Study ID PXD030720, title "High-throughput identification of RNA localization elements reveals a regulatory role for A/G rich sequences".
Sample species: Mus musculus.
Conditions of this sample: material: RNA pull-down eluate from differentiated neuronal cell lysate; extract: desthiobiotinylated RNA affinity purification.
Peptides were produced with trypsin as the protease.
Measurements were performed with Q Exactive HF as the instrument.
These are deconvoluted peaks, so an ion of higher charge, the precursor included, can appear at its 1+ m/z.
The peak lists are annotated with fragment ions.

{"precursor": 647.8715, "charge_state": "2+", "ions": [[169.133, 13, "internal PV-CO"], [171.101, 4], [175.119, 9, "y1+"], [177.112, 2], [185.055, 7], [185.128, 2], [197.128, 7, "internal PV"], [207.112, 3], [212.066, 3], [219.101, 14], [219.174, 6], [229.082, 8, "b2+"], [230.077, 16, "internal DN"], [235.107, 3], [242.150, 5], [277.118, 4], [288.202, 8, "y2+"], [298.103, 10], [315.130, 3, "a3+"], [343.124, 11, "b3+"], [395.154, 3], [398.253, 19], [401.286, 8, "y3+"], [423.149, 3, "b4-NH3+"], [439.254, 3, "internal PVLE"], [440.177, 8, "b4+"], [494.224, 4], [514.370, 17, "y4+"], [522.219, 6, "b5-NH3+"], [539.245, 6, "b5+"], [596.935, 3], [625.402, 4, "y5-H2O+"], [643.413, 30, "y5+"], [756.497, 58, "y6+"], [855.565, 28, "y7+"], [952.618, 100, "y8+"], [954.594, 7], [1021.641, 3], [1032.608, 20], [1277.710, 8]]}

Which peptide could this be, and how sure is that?
[+42.0106]-ADNPVLELLLR (prob. 99%)

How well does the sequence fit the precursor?
The deviation from the calculated m/z of 647.8719 is -0.6 ppm.

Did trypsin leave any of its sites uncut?
None were missed.